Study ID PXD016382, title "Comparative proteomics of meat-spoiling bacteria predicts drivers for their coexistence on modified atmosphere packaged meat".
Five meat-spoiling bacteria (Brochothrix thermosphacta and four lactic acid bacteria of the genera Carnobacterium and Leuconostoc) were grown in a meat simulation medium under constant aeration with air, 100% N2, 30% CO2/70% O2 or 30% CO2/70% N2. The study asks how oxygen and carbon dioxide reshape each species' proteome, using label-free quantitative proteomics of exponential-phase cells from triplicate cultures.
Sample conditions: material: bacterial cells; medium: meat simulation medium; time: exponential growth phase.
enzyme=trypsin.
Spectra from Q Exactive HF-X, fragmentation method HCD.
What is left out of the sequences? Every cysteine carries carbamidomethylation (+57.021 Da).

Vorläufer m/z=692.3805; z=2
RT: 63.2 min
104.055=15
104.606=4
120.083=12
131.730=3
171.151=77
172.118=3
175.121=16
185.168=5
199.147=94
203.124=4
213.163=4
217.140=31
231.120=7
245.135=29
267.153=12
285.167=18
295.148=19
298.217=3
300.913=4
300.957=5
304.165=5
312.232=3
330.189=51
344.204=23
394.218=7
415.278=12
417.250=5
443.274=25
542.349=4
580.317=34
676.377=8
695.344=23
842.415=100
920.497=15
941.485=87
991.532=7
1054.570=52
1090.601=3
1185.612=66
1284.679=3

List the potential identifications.
1) VVMLVFDYLER (0.99)

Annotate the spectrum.
y1	175.121
y2	304.165
y3	417.250
y4	580.317
y5	695.344
y6	842.415
y7	941.485
y8	1054.570
y9	1185.612
y10	1284.679
b2	199.147
b3	330.189
b4	443.274
b5	542.349
a2	171.151
a4	415.278
int. LV-CO	185.168
int. VM-CO	203.124
int. LV	213.163
int. ML-CO	217.140
int. VM	231.120
int. ML	245.135
int. VML	344.204
imm(M)	104.055
imm(F)	120.083